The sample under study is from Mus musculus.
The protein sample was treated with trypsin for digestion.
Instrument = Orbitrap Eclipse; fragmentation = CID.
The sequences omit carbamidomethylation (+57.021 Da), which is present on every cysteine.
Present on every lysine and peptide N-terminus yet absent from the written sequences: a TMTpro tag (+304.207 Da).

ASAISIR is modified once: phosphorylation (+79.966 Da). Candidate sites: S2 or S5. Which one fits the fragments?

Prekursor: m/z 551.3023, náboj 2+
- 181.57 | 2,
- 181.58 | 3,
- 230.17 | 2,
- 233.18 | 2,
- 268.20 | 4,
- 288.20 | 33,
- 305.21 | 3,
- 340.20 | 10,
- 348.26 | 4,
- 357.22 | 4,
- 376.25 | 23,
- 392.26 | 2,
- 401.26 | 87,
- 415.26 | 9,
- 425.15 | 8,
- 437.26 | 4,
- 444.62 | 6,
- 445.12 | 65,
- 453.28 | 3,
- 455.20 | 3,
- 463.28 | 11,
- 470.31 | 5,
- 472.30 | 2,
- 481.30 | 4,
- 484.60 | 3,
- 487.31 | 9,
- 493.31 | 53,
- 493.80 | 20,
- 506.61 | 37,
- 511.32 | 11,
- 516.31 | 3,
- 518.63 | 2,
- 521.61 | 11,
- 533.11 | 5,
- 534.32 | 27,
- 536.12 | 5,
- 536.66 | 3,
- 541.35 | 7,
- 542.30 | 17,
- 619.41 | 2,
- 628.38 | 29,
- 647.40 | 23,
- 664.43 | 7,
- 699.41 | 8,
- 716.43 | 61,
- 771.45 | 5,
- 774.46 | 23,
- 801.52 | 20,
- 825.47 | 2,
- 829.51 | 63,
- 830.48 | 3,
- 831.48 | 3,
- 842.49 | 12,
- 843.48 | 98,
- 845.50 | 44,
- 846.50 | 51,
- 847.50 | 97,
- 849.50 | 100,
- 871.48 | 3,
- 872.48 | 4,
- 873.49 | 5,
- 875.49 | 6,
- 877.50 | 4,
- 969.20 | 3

The site is S5, and the peptide is written ASAIS(+79.97)IR. For b2 at 463.28, b3 at 534.32 and b4 at 647.40, S5 gives a match and placement on S2 gives none.

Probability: 90%
Close rivals: ASAIS(+79.97)LR 10%
Ion assignments (first sequence): 288.20 = y2, 305.21 = cleaved tag, 348.26 = a1, 357.22 = y3-98, 376.25 = b1, 455.20 = y3, 463.28 = b2, 470.31 = y4-98, 516.31 = b3-18, 534.32 = b3, 541.35 = y5-98, 542.30 = parent-18^2, 619.41 = a4, 628.38 = y6-98, 647.40 = b4, 716.43 = b5-98, 829.51 = b6-98